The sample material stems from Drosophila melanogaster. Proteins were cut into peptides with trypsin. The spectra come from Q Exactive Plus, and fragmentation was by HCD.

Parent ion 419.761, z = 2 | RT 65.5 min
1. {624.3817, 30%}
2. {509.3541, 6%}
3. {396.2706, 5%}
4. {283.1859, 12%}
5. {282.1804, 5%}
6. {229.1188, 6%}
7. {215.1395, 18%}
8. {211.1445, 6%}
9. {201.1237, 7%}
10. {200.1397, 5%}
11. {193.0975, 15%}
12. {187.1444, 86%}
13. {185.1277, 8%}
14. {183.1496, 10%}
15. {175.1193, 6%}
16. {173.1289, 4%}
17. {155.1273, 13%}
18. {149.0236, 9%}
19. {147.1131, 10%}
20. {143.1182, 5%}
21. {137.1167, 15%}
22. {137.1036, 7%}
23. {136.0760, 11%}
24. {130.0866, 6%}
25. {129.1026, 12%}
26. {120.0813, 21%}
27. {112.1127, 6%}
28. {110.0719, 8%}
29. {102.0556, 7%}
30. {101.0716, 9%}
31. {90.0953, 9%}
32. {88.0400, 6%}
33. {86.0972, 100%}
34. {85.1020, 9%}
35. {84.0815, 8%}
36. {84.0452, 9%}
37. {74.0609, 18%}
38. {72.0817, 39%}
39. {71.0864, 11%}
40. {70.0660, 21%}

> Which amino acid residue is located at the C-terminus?
The residue is lysine (K).

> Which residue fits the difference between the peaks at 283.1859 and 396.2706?
The difference is 113.0847, which corresponds to leucine or isoleucine (L/I), residue mass 113.0841.

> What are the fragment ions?
y1 155.1273; y3 283.1859; y4 396.2706; y5 509.3541; y6 624.3817; b2 215.1395; y1-18 137.1167; a1 74.0609; a2 187.1444; int LD-28 201.1237; int LD 229.1188; Imm-L/I 86.0972; Imm-D 88.0400

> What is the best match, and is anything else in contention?
TLDLIGAK(+8.01)
Probability: 99%
Next best: nothing close